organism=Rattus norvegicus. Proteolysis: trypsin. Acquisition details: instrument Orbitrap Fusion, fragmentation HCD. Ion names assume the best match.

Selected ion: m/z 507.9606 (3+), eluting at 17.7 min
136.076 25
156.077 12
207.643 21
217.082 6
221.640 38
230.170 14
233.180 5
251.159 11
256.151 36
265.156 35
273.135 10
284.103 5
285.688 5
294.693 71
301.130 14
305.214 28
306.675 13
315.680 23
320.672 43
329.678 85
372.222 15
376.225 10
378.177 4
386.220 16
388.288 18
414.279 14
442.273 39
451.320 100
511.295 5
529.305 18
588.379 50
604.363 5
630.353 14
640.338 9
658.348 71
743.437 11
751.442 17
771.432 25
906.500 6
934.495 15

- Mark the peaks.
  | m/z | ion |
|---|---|
| 136.076 | immonium Y |
| 217.082 | int. SE |
| 221.640 | b(1)²⁺ |
| 256.151 | b(2)-H2O²⁺ |
| 265.156 | b(2)²⁺ |
| 273.135 | int. YH-CO |
| 294.693 | y(2)²⁺ |
| 301.130 | int. YH |
| 305.214 | cleaved tag |
| 320.672 | b(3)-H2O²⁺ |
| 329.678 | b(3)²⁺ |
| 376.225 | y(3)²⁺ |
| 386.220 | b(4)²⁺ |
| 414.279 | a(1) |
| 442.273 | b(1) |
| 451.320 | y(1) |
| 511.295 | b(2)-H2O |
| 529.305 | b(2) |
| 588.379 | y(2) |
| 630.353 | a(3) |
| 640.338 | b(3)-H2O |
| 658.348 | b(3) |
| 743.437 | a(4) |
| 751.442 | y(3) |
| 771.432 | b(4) |
| 906.500 | a(5) |
| 934.495 | b(5) |

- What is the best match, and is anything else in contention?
  (tmtpro)-HSEIYHK(tmtpro)
Assignment confidence: very high

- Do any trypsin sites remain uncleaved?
  No missed sites.

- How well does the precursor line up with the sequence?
  Error in ppm: +0.2 (calculated m/z 507.9605).

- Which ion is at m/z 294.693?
  The peak at m/z 294.693 is assigned to y(2)²⁺, which represents the last 2 residues (HK), charge 2+.

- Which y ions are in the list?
  y1, y2 and y3.